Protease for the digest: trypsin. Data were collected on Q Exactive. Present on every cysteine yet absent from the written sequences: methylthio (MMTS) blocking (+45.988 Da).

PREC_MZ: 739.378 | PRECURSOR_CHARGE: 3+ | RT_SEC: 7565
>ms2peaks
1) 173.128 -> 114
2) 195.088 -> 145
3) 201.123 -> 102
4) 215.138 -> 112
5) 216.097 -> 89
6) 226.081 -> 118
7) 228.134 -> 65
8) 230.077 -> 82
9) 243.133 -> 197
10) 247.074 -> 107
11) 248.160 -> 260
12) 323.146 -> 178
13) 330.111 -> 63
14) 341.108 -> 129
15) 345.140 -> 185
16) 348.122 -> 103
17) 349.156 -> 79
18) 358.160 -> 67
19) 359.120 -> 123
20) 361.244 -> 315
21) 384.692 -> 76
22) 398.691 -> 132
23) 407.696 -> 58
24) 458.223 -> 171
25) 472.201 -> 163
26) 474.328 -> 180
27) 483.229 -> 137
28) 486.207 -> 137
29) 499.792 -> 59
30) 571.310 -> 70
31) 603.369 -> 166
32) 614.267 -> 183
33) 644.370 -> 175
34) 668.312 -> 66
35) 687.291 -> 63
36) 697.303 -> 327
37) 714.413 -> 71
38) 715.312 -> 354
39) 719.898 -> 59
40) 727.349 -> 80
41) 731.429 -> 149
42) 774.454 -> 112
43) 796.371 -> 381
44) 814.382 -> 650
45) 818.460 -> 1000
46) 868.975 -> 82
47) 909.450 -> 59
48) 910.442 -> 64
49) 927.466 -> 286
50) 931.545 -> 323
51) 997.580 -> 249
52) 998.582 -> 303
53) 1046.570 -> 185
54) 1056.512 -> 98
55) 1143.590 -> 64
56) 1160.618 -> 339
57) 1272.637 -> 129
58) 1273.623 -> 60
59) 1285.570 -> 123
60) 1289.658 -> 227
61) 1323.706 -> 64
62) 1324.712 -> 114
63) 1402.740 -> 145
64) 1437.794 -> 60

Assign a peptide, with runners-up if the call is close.
- GHQYQTVIENDISQEILTK, very strong

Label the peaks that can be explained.
248.16 is y2, 361.24 is y3, 474.33 is y4, 603.37 is y5, 731.43 is y6, 818.46 is y7, 931.55 is y8, 1046.57 is y9, 1160.62 is y10, 1289.66 is y11, 1402.74 is y12, 195.09 is b2, 323.15 is b3, 486.21 is b4, 614.27 is b5, 715.31 is b6, 358.16 is b6(2+), 814.38 is b7, 407.70 is b7(2+), 927.47 is b8, 1056.51 is b9, 1285.57 is b11, 1143.59 is y10-17, 1272.64 is y11-17, 697.30 is b6-18, 349.16 is b6-18(2+), 796.37 is b7-18, 398.69 is b7-18(2+), 909.45 is b8-18, 910.44 is b8-17, 173.13 is TV-28 internal, 201.12 is TV internal, 215.14 is LT internal, 216.10 is SQ internal, 230.08 is ND internal, 243.13 is IE internal, 341.11 is END-18 internal, 345.14 is SQE internal, 359.12 is END internal, 458.22 is ISQE internal, 472.20 is IEND internal

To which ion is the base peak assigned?
The m/z 818.460 peak is y7, meaning the last 7 residues (SQEILTK), charge 1+.

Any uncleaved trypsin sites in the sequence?
None present.